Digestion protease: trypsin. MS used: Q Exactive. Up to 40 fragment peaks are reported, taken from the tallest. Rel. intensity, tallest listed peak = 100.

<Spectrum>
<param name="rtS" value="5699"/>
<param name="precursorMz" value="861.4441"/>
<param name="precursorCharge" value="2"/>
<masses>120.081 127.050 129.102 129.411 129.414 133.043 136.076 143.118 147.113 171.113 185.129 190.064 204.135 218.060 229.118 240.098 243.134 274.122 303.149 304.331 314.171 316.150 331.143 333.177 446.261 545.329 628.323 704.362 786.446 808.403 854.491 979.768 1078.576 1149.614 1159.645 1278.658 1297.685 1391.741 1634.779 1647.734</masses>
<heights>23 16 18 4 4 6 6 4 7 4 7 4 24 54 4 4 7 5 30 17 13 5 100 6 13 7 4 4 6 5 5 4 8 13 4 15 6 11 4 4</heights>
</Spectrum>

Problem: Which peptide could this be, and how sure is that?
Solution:
1. C[Carbamidomethyl]GILEAGSEFLVLEGK [99%]

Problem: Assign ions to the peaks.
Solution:
147.113 y1
204.135 y2
333.177 y3
446.261 y4
545.329 y5
1078.576 y10
1149.614 y11
1278.658 y12
1391.741 y13
218.060 b2
331.143 b3
129.102 y1-H2O
316.150 y3-NH3
133.043 a1
190.064 a2
303.149 a3
143.118 int. GI-CO
171.113 int. GI
243.134 int. LE
314.171 int. LEA
120.081 F immonium

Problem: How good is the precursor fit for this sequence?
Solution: Calculation gives m/z 861.4426, hence an error of +1.8 ppm.

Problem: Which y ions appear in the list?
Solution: y1, y2, y3, y4, y5, y10, y11, y12 and y13.

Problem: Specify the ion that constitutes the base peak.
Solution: The signal at m/z 331.143 corresponds to b3, namely the first 3 residues (CGI), charge 1+.